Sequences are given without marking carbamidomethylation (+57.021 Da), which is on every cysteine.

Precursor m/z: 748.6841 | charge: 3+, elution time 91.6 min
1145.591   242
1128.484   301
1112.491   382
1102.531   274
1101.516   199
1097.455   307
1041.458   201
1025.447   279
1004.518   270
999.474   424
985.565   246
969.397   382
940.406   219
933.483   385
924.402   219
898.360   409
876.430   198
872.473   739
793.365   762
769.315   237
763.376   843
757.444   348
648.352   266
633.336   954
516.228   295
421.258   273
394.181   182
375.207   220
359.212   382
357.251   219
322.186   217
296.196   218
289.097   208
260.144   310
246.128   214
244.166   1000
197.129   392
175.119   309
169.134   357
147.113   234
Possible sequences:
* MKVPSTIACQSTM[+15.9949]CPDVFR	likely, 65%
* M[+15.9949]KVPSTIACQSTMCPDVFR	long shot, 35%
These differ only in where the modification sits.
Source protein: Alanine--glyoxylate aminotransferase 2, mitochondrial (Agxt2, Q64565)
Species: Rattus norvegicus
Peak annotations (top candidate):
633.336	y5
793.365	y6
359.212	b3
260.144	b2
175.119	y1
1128.484	y9
421.258	y3
940.406	y7
322.186	y2
1041.458	y8

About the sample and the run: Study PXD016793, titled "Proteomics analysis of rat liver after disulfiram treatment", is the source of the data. Material from Rattus norvegicus was analysed. Proteins were digested with trypsin. The measurements used Q Exactive as the mass spectrometer and HCD for fragmentation.